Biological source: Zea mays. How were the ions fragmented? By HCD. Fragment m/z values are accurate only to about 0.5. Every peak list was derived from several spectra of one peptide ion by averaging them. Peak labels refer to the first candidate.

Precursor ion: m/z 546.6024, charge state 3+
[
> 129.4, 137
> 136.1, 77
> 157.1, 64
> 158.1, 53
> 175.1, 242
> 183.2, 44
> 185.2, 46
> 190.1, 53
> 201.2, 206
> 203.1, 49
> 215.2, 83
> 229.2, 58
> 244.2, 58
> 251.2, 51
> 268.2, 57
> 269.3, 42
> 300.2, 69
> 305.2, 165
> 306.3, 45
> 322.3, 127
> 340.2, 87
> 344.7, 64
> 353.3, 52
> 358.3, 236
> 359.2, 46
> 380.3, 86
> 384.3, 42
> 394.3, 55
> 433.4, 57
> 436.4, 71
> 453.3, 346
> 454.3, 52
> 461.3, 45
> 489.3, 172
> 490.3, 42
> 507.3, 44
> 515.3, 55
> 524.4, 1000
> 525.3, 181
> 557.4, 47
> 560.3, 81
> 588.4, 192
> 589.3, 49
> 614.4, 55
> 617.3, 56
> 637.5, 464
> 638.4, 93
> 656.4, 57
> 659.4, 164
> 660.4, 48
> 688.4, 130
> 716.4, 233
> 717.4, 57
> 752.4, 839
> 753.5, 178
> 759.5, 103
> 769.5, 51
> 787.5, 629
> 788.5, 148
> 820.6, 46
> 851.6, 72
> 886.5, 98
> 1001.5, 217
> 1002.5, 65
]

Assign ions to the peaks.
- 175.1: y1
- 322.3: y2
- 453.3: y3
- 524.4: y4
- 637.5: y5
- 752.4: y6
- 851.6: y7
- 358.3: b3
- 489.3: b4
- 588.4: b5
- 659.4: b6
- 716.4: b7
- 787.5: b8
- 394.3: b8++
- 886.5: b9
- 1001.5: b10
- 157.1: y1-H2O
- 305.2: y2-NH3
- 436.4: y3-NH3
- 507.3: y4-NH3
- 203.1: b2-H2O
- 340.2: b3-H2O
- 769.5: b8-H2O
- 560.3: a5
- 136.1: imm. Y
- 359.2: b3 13C
- 454.3: y3 13C
- 525.3: y4 13C
- 589.3: b5 13C
- 638.4: y5 13C
- 660.4: b6 13C
- 717.4: b7 13C
- 753.5: y6 13C
- 788.5: b8 13C
- 1002.5: b10 13C

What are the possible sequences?
  GYHMVAGAVDIAMFR (99%)

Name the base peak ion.
At m/z 524.4 the ion is y4, which denotes the last 4 residues (AMFR), charge 1+.

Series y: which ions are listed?
y1, y2, y3, y4, y5, y6 and y7.